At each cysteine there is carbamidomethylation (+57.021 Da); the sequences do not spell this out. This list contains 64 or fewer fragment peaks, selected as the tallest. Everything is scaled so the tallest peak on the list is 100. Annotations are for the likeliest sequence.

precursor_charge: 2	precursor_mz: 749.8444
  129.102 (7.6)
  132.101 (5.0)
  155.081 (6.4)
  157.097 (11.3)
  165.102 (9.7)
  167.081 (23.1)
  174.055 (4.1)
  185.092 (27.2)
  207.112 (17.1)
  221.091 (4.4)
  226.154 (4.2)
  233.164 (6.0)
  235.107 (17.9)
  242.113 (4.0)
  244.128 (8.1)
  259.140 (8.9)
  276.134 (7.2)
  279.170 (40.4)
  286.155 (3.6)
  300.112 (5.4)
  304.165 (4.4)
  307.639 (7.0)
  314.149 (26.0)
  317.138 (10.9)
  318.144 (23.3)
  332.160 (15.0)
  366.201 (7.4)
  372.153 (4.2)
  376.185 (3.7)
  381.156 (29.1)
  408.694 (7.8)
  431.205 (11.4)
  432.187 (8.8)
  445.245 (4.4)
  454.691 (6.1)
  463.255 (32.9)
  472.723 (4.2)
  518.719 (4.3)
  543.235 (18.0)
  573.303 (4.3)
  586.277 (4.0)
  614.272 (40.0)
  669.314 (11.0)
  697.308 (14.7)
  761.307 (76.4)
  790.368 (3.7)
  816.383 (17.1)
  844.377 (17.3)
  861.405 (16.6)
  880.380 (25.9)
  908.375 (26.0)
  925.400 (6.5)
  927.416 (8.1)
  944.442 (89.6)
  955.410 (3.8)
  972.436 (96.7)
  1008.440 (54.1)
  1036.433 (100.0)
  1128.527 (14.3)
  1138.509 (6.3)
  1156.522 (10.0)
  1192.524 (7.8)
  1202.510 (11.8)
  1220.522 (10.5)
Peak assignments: 1036.433 b8, 972.436 b8-CH4SO, 761.307 b6, 1008.440 a8, 279.170 y2, 614.272 b5, 463.255 y4, 381.156 b6 2+, 908.375 b7, 314.149 PSF-H2O internal, 880.380 a7, 543.235 b4, 844.377 b7-CH4SO, 332.160 PSF internal, 697.308 b6-CH4SO, 1202.510 b10-H2O, 317.138 b2, 1220.522 b10, 1156.522 b10-CH4SO, 1192.524 a10, 366.201 y3, 454.691 b7 2+, 300.112 b2-NH3, 132.101 y1, 445.245 y4-H2O, 573.303 y5-H2O, 518.719 b8 2+, 372.153 b6-H2O 2+, 586.277 a5
Interpretation: RCPEAM(ox)FQPSFL (secure)
Modified residues: oxidation on M6
Elemental formula: C66H99N17O19S2
Mass error: -0.1 ppm
Explained intensity: 63%
Cleavages seen: 9 of 11
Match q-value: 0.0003
From protein: Actin-1 (act-1, P0DM41)
Species: Caenorhabditis elegans
Neutral mass: 1497.674 Da
Stretches of unproven order: R1-C2, P3-E4

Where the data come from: The sample under study is from Caenorhabditis elegans. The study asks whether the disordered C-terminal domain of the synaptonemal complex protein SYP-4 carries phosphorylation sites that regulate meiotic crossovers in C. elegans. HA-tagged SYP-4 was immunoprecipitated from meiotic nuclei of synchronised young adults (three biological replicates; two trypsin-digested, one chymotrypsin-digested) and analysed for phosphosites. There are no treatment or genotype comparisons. Conditions of this sample: strain: syp-4::ha(ie29); gfp::cosa-1(meIs8); genotype: HA-tagged SYP-4, GFP-tagged COSA-1; material: meiotic nuclei from germline; time: young adult (48 hours after L1); medium: peptone-enriched nematode growth medium with E. coli OP50; treatment: bait: anti-HA antibody (SYP-4::HA); extract: anti-HA immunoprecipitation, in-gel digestion. The proteins underwent chymotrypsin digestion.